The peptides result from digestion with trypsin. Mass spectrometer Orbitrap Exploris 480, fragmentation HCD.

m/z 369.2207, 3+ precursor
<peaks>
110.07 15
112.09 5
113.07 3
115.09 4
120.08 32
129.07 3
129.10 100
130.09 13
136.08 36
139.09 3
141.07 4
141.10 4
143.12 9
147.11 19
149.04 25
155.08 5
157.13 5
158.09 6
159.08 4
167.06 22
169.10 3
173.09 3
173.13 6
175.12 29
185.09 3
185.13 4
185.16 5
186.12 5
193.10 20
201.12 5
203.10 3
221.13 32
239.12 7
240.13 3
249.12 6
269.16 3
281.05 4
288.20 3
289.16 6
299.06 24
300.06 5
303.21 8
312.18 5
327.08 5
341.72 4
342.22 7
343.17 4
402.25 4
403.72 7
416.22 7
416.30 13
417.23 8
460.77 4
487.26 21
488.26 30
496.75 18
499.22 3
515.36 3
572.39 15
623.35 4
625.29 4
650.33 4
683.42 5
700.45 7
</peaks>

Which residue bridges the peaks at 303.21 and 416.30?
The spacing of 113.09 matches leucine or isoleucine (L/I), whose residue mass is 113.08.

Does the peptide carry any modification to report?
No, none to report.

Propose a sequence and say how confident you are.
GKGYQGVIKR, 99%

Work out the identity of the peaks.
immonium R-NH3 (112.09), b3-H2O²⁺ (113.07), immonium Y (136.08), y1-NH3 (158.09), b2-NH3 (169.10), y1 (175.12), b2 (186.12), y2 (303.21), y3 (416.30), y8²⁺ (460.77), y4 (515.36), y5 (572.39), y6-NH3 (683.42), y6 (700.45)